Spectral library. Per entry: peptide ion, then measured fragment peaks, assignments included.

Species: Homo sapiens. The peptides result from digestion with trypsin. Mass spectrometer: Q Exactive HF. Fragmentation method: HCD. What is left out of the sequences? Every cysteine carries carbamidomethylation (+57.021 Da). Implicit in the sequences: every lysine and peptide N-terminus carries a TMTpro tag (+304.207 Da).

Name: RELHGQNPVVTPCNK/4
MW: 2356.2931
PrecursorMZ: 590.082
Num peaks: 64
110.0718 2 imm H
115.0870 6
169.1339 6 internal PV-CO
171.1130 2
197.1290 2 internal PV
201.1237 2 internal VT
207.1244 2
230.0962 9 internal PC-CO
230.1706 2
233.1810 3
258.0912 10 internal PC
305.2148 8 tag ion
354.6870 2 y3-NH3^2
363.2009 7 y3^2
371.2151 4
372.1336 2 internal PCN
373.1176 2
374.8714 2
380.5468 16 b7^3
388.2884 10
403.2140 4 y4-NH3^2
403.5660 2
411.7272 31 y4^2
412.8974 6 b8^3
430.9122 2
434.7344 3
436.5895 4
442.2739 2
451.3205 23 y1
462.2511 4 y5^2
499.2982 2
513.2946 8 b6^2
516.7675 2
548.3342 2 y2-NH3
548.3761 6
550.3882 3
556.3192 7
561.8052 5 b7-NH3^2
565.3645 30 y2
569.8154 2
570.3165 100 b7^2
574.3005 2
604.8459 2
610.3331 2 b8-NH3^2
618.8431 25 b8^2
621.4270 3
645.8675 2
654.3802 21
659.8660 2 b9-NH3^2
668.3777 36 b9^2
703.9144 4
708.3702 2 y3-NH3
717.9125 14 b10^2
725.3948 18 y3
746.4315 3
759.4305 7 b11-H2O^2
768.4410 2 b11^2
805.4149 1 y4-NH3
822.4483 28 y4
826.4132 2
840.5023 2 b4
923.4965 3 y5
1025.5928 2
1139.6262 4 b7
Estimated probability: 0.99

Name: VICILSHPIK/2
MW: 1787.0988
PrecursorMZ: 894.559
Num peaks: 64
110.0718 6 imm H
179.1701 2
230.1706 12
232.1775 4
233.1807 9
235.1193 6 internal HP
274.1225 2 internal IC
305.2149 18 tag ion
376.2883 13 a1
387.2067 2 internal ICI
388.2881 3
404.2833 39 b1
418.2985 2
440.2838 5
451.3206 41 y1
468.2783 11
501.3205 2
517.3682 18 b2
564.4047 9 y2
586.3904 3
649.4053 4 a3
660.4558 3
661.4582 100 y3
677.3987 23 b3
699.4713 3
703.3929 3
762.4880 6 a4
774.5420 5
775.5463 6
780.5071 7 y4-H2O
790.4833 22 b4
798.5178 11 y4
863.0298 4
866.4545 2
875.5747 2 a5
885.5505 16 y5
903.5682 26 b5
922.6116 2
962.6079 3 a6
967.5219 3
972.5916 11 b6-H2O
973.5516 3
990.6004 24 b6
998.6342 8 y6
1013.5253 2
1081.6560 2
1099.6655 9 a7
1109.6481 11 b7-H2O
1111.7207 3 y7
1127.6591 11 b7
1224.7169 2 b8
1271.7518 6 y8
1320.7858 3
1337.7966 3 b9
1384.8329 9 y9
1483.8953 3
1558.9381 2
1615.9667 2
1626.9738 4
1627.9686 24
1630.9373 3
1631.9568 3
1632.9862 12
1633.9906 22
Estimated probability: 0.99

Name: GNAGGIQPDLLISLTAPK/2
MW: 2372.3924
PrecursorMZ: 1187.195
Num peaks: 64
101.0717 7 imm Q
110.0717 13
120.0812 19
136.0760 15
156.0768 9
175.1194 15
230.1710 11
233.1810 7
274.1369 38
303.2639 17
305.2150 21 tag ion
319.1942 23
343.1575 9
344.1609 9
360.1857 31
393.2513 8
409.2055 15
417.8476 7
418.2989 11
437.2004 16
445.2758 12
446.2771 16
451.3208 45 y1
456.2433 10
473.2695 15
476.2801 13 b2
548.3734 100 y2
558.3580 7
586.3551 10
587.3595 14
604.3353 9 b4
608.3102 8
614.3828 27
619.4117 20 y3
661.3607 16 b5
705.4236 8
713.3831 7
713.4540 18
717.4030 9
720.4582 16 y4
733.4213 7
734.4233 9
746.4482 9 a6
774.4453 25 b6
791.4626 8
804.4946 7
832.4925 9
833.4864 12
902.5026 63 b7
920.5737 18 y6
925.5335 73
938.5750 9
1114.5833 14 b9
1169.5935 8
1227.6483 10
1327.7653 11
1340.7455 11 b11
1428.8182 14
1429.7957 8
1454.8317 8
1471.9056 8 y11
1541.8806 13
2208.2668 8
2432.8789 8
Estimated probability: 0.90